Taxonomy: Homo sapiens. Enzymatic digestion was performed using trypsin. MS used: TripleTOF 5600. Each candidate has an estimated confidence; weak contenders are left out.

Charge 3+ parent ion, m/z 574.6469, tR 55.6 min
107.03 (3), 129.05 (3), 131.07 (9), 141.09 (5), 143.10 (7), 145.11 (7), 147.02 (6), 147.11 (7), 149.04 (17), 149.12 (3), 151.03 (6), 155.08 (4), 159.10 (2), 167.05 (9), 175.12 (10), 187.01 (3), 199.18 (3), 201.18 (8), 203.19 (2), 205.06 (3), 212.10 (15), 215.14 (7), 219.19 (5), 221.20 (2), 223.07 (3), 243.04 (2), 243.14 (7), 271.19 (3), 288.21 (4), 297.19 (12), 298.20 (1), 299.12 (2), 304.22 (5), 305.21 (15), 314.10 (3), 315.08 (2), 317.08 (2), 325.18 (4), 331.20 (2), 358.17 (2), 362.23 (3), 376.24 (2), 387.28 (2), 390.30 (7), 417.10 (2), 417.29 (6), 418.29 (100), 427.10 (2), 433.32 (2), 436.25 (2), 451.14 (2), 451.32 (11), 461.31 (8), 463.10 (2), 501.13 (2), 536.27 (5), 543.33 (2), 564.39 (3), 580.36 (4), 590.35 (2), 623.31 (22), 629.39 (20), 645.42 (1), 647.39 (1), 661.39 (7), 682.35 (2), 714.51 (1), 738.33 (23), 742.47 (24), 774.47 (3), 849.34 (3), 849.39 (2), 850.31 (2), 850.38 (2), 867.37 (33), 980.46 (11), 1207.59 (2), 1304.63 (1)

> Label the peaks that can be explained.
175.12 y1; 387.28 y3; 536.27 y4; 623.31 y5; 738.33 y6; 867.37 y7; 980.46 y8; 1207.59 y11; 1304.63 y12; 418.29 b1; 629.39 b4; 742.47 b5; 390.30 a1; 155.08 PG internal; 212.10 PGG internal; 243.14 IE internal; 451.14 DSC[+45.9877]V internal; 305.21 tag ion

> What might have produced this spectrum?
[+304.2054]-IPGGIIEDSC[+45.9877]VLR
Conf.: 99%